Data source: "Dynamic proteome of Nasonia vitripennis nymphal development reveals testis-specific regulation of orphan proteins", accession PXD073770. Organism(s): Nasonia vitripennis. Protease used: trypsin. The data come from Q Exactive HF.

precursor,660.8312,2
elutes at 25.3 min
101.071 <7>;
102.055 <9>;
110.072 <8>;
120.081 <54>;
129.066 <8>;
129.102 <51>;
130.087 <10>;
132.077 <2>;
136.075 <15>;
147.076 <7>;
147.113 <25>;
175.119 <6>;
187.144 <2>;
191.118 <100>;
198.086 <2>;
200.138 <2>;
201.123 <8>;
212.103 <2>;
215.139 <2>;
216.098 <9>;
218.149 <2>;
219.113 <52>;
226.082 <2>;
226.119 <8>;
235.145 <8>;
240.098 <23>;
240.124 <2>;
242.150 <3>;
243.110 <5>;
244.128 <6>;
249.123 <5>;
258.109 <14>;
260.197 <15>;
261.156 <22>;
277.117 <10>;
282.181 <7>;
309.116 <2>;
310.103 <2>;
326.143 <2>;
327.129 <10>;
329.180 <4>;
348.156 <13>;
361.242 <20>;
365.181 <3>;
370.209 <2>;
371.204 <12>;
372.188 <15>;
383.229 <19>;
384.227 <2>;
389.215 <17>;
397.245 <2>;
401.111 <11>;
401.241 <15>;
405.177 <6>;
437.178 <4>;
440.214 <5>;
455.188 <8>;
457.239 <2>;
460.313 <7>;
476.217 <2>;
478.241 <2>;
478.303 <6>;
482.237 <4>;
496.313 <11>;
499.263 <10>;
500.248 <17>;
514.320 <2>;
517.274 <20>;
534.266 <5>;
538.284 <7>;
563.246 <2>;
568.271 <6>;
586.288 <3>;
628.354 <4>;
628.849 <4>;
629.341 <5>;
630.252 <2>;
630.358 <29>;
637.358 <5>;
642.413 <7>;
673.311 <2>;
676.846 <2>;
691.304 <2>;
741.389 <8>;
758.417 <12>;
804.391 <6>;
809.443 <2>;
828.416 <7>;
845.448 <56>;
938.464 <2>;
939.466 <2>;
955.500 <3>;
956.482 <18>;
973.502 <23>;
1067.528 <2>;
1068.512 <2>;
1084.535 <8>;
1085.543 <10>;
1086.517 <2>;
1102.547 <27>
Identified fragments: 147.113: y1, 261.156: y2, 389.215: y3, 517.274: y4, 630.358: y5, 758.417: y6, 845.448: y7, 973.502: y8, 1102.547: y9, 219.113: b2, 348.156: b3, 476.217: b4, 563.246: b5, 691.304: b6, 804.391: b7, 129.102: y1-H2O, 130.087: y1-NH3, 244.128: y2-NH3, 371.204: y3-H2O, 372.188: y3-NH3, 499.263: y4-H2O, 500.248: y4-NH3, 741.389: y6-NH3, 828.416: y7-NH3, 955.500: y8-H2O, 956.482: y8-NH3, 1084.535: y9-H2O, 191.118: a2, 198.086: int. QS-H2O, 216.098: int. QS, 240.098: int. EQ-H2O, 242.150: int. QL, 243.110: int. QN, 249.123: int. FE-CO, 258.109: int. EQ, 277.117: int. FE, 329.180: int. SQL, 370.209: int. QLQ, 405.177: int. FEQ, 457.239: int. QSQL, 101.071: Q immonium, 102.055: E immonium, 120.081: F immonium, 1085.543: y9-H2O M+1
First choice: AFEQSQLQQNK
Chance of being right: 99%
Next best: none
Modified residues: none | Chemical formula: C56H89N17O20 | Error: +0.7 ppm | Bonds covered: 9 of 10 | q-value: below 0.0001 | Precursor neutral mass: 1319.648 Da | Residues whose order the peaks leave open: A1-F2